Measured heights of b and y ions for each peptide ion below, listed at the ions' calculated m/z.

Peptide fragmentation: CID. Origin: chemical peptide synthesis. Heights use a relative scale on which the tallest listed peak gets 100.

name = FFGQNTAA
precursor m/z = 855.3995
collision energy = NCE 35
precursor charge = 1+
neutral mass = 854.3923
  mass: 295.144 | int: 4 | ion: b2
  mass: 352.166 | int: 1 | ion: b3
  mass: 376.183 | int: 1 | ion: y4
  mass: 480.224 | int: 17 | ion: b4
  mass: 504.241 | int: 4 | ion: y5
  mass: 561.263 | int: 12 | ion: y6
  mass: 594.267 | int: 23 | ion: b5
  mass: 695.315 | int: 36 | ion: b6
  mass: 708.331 | int: 4 | ion: y7
  mass: 766.352 | int: 100 | ion: b7

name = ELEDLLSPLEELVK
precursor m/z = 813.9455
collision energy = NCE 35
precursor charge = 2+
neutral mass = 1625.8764
  mass: 487.203 | int: 2 | ion: b4
  mass: 488.308 | int: 3 | ion: y4
  mass: 600.288 | int: 14 | ion: b5
  mass: 617.350 | int: 2 | ion: y5
  mass: 692.882 | int: 3 | ion: y12²⁺
  mass: 713.372 | int: 39 | ion: b6
  mass: 800.404 | int: 16 | ion: b7
  mass: 827.487 | int: 42 | ion: y7
  mass: 914.519 | int: 100 | ion: y8
  mass: 1010.540 | int: 1 | ion: b9
  mass: 1027.603 | int: 38 | ion: y9
  mass: 1139.583 | int: 2 | ion: b10
  mass: 1140.688 | int: 4 | ion: y10
  mass: 1255.714 | int: 6 | ion: y11
  mass: 1268.626 | int: 1 | ion: b11
  mass: 1381.710 | int: 1 | ion: b12
  mass: 1384.757 | int: 2 | ion: y12
  mass: 1480.778 | int: 6 | ion: b13

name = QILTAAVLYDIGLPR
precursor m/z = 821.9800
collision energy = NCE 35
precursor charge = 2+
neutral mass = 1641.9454
  mass: 242.150 | int: 2 | ion: b2
  mass: 272.172 | int: 41 | ion: y2
  mass: 355.234 | int: 3 | ion: b3
  mass: 385.256 | int: 87 | ion: y3
  mass: 442.277 | int: 38 | ion: y4
  mass: 456.282 | int: 3 | ion: b4
  mass: 527.319 | int: 4 | ion: b5
  mass: 555.361 | int: 27 | ion: y5
  mass: 598.356 | int: 8 | ion: b6
  mass: 670.388 | int: 40 | ion: y6
  mass: 697.424 | int: 19 | ion: b7
  mass: 810.508 | int: 25 | ion: b8
  mass: 833.452 | int: 78 | ion: y7
  mass: 946.536 | int: 71 | ion: y8
  mass: 973.572 | int: 19 | ion: b9
  mass: 1045.604 | int: 41 | ion: y9
  mass: 1088.599 | int: 16 | ion: b10
  mass: 1116.641 | int: 36 | ion: y10
  mass: 1187.678 | int: 13 | ion: y11
  mass: 1201.683 | int: 24 | ion: b11
  mass: 1258.704 | int: 100 | ion: b12
  mass: 1288.726 | int: 17 | ion: y12
  mass: 1371.788 | int: 58 | ion: b13
  mass: 1401.810 | int: 12 | ion: y13

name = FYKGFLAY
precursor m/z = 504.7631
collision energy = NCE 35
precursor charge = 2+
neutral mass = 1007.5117
  mass: 182.081 | int: 36 | ion: y1
  mass: 253.118 | int: 17 | ion: y2
  mass: 311.139 | int: 8 | ion: b2
  mass: 366.202 | int: 2 | ion: y3
  mass: 414.226 | int: 14 | ion: b7²⁺
  mass: 431.229 | int: 2 | ion: y7²⁺
  mass: 439.234 | int: 4 | ion: b3
  mass: 496.255 | int: 6 | ion: b4
  mass: 570.292 | int: 2 | ion: y5
  mass: 643.324 | int: 6 | ion: b5
  mass: 698.387 | int: 31 | ion: y6
  mass: 756.408 | int: 40 | ion: b6
  mass: 827.445 | int: 100 | ion: b7
  mass: 861.451 | int: 4 | ion: y7

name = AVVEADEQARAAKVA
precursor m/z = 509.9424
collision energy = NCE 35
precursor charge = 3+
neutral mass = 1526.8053
  mass: 171.113 | int: 5 | ion: b2
  mass: 270.181 | int: 4 | ion: b3
  mass: 399.224 | int: 2 | ion: b4
  mass: 470.261 | int: 2 | ion: b5
  mass: 472.270 | int: 2 | ion: y9²⁺
  mass: 529.783 | int: 9 | ion: y10²⁺
  mass: 565.302 | int: 13 | ion: y11²⁺
  mass: 585.288 | int: 1 | ion: b6
  mass: 629.823 | int: 40 | ion: y12²⁺
  mass: 679.357 | int: 100 | ion: y13²⁺

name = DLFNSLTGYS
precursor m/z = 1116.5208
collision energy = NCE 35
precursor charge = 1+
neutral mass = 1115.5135
  mass: 490.230 | int: 3 | ion: b4
  mass: 540.266 | int: 2 | ion: y5
  mass: 577.262 | int: 2 | ion: b5
  mass: 627.298 | int: 5 | ion: y6
  mass: 690.346 | int: 11 | ion: b6
  mass: 741.341 | int: 1 | ion: y7
  mass: 791.393 | int: 9 | ion: b7
  mass: 848.415 | int: 10 | ion: b8
  mass: 888.410 | int: 4 | ion: y8
  mass: 1001.494 | int: 2 | ion: y9
  mass: 1011.478 | int: 100 | ion: b9

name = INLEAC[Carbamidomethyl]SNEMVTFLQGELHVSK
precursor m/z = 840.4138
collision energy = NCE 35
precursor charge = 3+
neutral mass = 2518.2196
  mass: 341.218 | int: 4 | ion: b3
  mass: 356.703 | int: 2 | ion: y6²⁺
  mass: 470.261 | int: 6 | ion: b4
  mass: 505.785 | int: 1 | ion: y9²⁺
  mass: 541.298 | int: 3 | ion: b5
  mass: 583.356 | int: 2 | ion: y5
  mass: 629.843 | int: 2 | ion: y11²⁺
  mass: 701.329 | int: 3 | ion: b6
  mass: 712.399 | int: 2 | ion: y6
  mass: 744.898 | int: 2 | ion: y13²⁺
  mass: 769.420 | int: 4 | ion: y7
  mass: 788.361 | int: 2 | ion: b7
  mass: 809.419 | int: 4 | ion: y14²⁺
  mass: 866.440 | int: 5 | ion: y15²⁺
  mass: 897.479 | int: 2 | ion: y8
  mass: 902.404 | int: 2 | ion: b8
  mass: 909.956 | int: 24 | ion: y16²⁺
  mass: 989.972 | int: 57 | ion: y17²⁺
  mass: 1010.563 | int: 2 | ion: y9
  mass: 1025.490 | int: 100 | ion: y18²⁺
  mass: 1090.012 | int: 69 | ion: y19²⁺
  mass: 1094.014 | int: 2 | ion: b19²⁺
  mass: 1143.548 | int: 2 | ion: b20²⁺
  mass: 1146.554 | int: 70 | ion: y20²⁺
  mass: 1157.631 | int: 2 | ion: y10
  mass: 1187.064 | int: 3 | ion: b21²⁺
  mass: 1203.575 | int: 6 | ion: y21²⁺
  mass: 1258.679 | int: 3 | ion: y11
  mass: 1261.555 | int: 1 | ion: b11

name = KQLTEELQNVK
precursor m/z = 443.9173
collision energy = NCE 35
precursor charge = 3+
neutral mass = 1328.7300
  mass: 147.113 | int: 6 | ion: y1
  mass: 236.150 | int: 3 | ion: b4²⁺
  mass: 244.645 | int: 6 | ion: y4²⁺
  mass: 246.181 | int: 6 | ion: y2
  mass: 257.161 | int: 1 | ion: b2
  mass: 300.671 | int: 34 | ion: b5²⁺
  mass: 301.187 | int: 7 | ion: y5²⁺
  mass: 360.224 | int: 27 | ion: y3
  mass: 365.193 | int: 53 | ion: b6²⁺
  mass: 370.245 | int: 17 | ion: b3
  mass: 421.735 | int: 83 | ion: b7²⁺
  mass: 430.230 | int: 9 | ion: y7²⁺
  mass: 471.293 | int: 26 | ion: b4
  mass: 480.753 | int: 10 | ion: y8²⁺
  mass: 485.764 | int: 17 | ion: b8²⁺
  mass: 488.283 | int: 100 | ion: y4
  mass: 537.295 | int: 2 | ion: y9²⁺
  mass: 542.785 | int: 5 | ion: b9²⁺
  mass: 592.320 | int: 23 | ion: b10²⁺
  mass: 600.335 | int: 28 | ion: b5
  mass: 601.367 | int: 52 | ion: y5
  mass: 729.378 | int: 37 | ion: b6
  mass: 730.409 | int: 32 | ion: y6
  mass: 842.462 | int: 4 | ion: b7

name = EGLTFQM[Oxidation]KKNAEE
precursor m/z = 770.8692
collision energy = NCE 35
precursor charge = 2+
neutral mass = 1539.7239
  mass: 277.103 | int: 4 | ion: y2
  mass: 401.203 | int: 9 | ion: b4
  mass: 462.183 | int: 9 | ion: y4
  mass: 497.237 | int: 4 | ion: y8²⁺
  mass: 540.281 | int: 9 | ion: b9²⁺
  mass: 548.271 | int: 9 | ion: b5
  mass: 570.771 | int: 35 | ion: y9²⁺
  mass: 590.278 | int: 39 | ion: y5
  mass: 597.303 | int: 22 | ion: b10²⁺
  mass: 621.295 | int: 57 | ion: y10²⁺
  mass: 632.821 | int: 26 | ion: b11²⁺
  mass: 676.330 | int: 9 | ion: b6
  mass: 677.837 | int: 17 | ion: y11²⁺
  mass: 697.343 | int: 70 | ion: b12²⁺
  mass: 706.348 | int: 100 | ion: y12²⁺
  mass: 718.373 | int: 43 | ion: y6
  mass: 865.408 | int: 30 | ion: y7
  mass: 951.460 | int: 9 | ion: b8
  mass: 993.467 | int: 39 | ion: y8
  mass: 1079.555 | int: 22 | ion: b9
  mass: 1140.535 | int: 22 | ion: y9
  mass: 1241.583 | int: 9 | ion: y10
  mass: 1264.635 | int: 4 | ion: b11

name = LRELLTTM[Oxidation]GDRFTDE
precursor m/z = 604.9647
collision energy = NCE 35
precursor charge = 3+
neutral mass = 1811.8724
  mass: 263.087 | int: 29 | ion: y2
  mass: 364.135 | int: 12 | ion: y3
  mass: 391.669 | int: 6 | ion: y6²⁺
  mass: 414.253 | int: 4 | ion: b7²⁺
  mass: 420.180 | int: 9 | ion: y7²⁺
  mass: 487.771 | int: 19 | ion: b8²⁺
  mass: 493.698 | int: 34 | ion: y8²⁺
  mass: 511.203 | int: 21 | ion: y4
  mass: 512.319 | int: 13 | ion: b4
  mass: 516.281 | int: 4 | ion: b9²⁺
  mass: 544.222 | int: 38 | ion: y9²⁺
  mass: 573.795 | int: 6 | ion: b10²⁺
  mass: 594.745 | int: 13 | ion: y10²⁺
  mass: 625.403 | int: 15 | ion: b5
  mass: 651.845 | int: 38 | ion: b11²⁺
  mass: 667.305 | int: 6 | ion: y5
  mass: 725.380 | int: 54 | ion: b12²⁺
  mass: 726.451 | int: 21 | ion: b6
  mass: 775.903 | int: 100 | ion: b13²⁺
  mass: 782.332 | int: 7 | ion: y6
  mass: 827.499 | int: 12 | ion: b7
  mass: 833.417 | int: 84 | ion: b14²⁺
  mass: 839.353 | int: 53 | ion: y7
  mass: 974.534 | int: 3 | ion: b8
  mass: 986.388 | int: 16 | ion: y8
  mass: 1087.436 | int: 1 | ion: y9

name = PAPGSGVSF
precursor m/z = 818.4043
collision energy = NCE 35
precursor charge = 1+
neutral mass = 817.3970
  mass: 467.225 | int: 3 | ion: b6
  mass: 566.293 | int: 13 | ion: b7
  mass: 650.314 | int: 100 | ion: y7
  mass: 653.325 | int: 6 | ion: b8
  mass: 721.352 | int: 2 | ion: y8

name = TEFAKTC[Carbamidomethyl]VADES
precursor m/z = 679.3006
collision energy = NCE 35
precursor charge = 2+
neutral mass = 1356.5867
  mass: 231.098 | int: 20 | ion: b2
  mass: 235.092 | int: 5 | ion: y2
  mass: 350.119 | int: 8 | ion: y3
  mass: 378.166 | int: 14 | ion: b3
  mass: 421.157 | int: 17 | ion: y4
  mass: 449.203 | int: 18 | ion: b4
  mass: 504.745 | int: 3 | ion: b9²⁺
  mass: 520.225 | int: 8 | ion: y5
  mass: 562.258 | int: 25 | ion: b10²⁺
  mass: 564.255 | int: 25 | ion: y10²⁺
  mass: 577.298 | int: 17 | ion: b5
  mass: 626.779 | int: 100 | ion: b11²⁺
  mass: 628.777 | int: 1 | ion: y11²⁺
  mass: 781.303 | int: 18 | ion: y7
  mass: 838.376 | int: 12 | ion: b7
  mass: 909.398 | int: 24 | ion: y8
  mass: 937.445 | int: 62 | ion: b8
  mass: 980.435 | int: 22 | ion: y9
  mass: 1008.482 | int: 47 | ion: b9
  mass: 1123.509 | int: 32 | ion: b10
  mass: 1127.504 | int: 53 | ion: y10

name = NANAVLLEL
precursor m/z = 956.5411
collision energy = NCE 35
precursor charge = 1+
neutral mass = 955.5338
  mass: 371.167 | int: 5 | ion: b4
  mass: 470.236 | int: 14 | ion: b5
  mass: 487.313 | int: 3 | ion: y4
  mass: 583.320 | int: 22 | ion: b6
  mass: 586.381 | int: 3 | ion: y5
  mass: 657.418 | int: 3 | ion: y6
  mass: 696.404 | int: 45 | ion: b7
  mass: 771.461 | int: 3 | ion: y7
  mass: 825.446 | int: 100 | ion: b8
  mass: 842.498 | int: 2 | ion: y8

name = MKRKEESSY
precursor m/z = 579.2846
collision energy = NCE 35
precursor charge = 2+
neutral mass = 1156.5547
  mass: 182.081 | int: 7 | ion: y1
  mass: 260.143 | int: 4 | ion: b2
  mass: 269.113 | int: 12 | ion: y2
  mass: 371.666 | int: 2 | ion: y6²⁺
  mass: 401.716 | int: 12 | ion: b6²⁺
  mass: 416.244 | int: 3 | ion: b3
  mass: 445.232 | int: 32 | ion: b7²⁺
  mass: 449.717 | int: 7 | ion: y7²⁺
  mass: 485.188 | int: 1 | ion: y4
  mass: 488.748 | int: 100 | ion: b8²⁺
  mass: 513.764 | int: 7 | ion: y8²⁺
  mass: 544.339 | int: 15 | ion: b4
  mass: 614.230 | int: 3 | ion: y5
  mass: 673.381 | int: 14 | ion: b5
  mass: 742.325 | int: 8 | ion: y6
  mass: 802.424 | int: 26 | ion: b6
  mass: 889.456 | int: 4 | ion: b7
  mass: 898.427 | int: 7 | ion: y7
  mass: 976.488 | int: 2 | ion: b8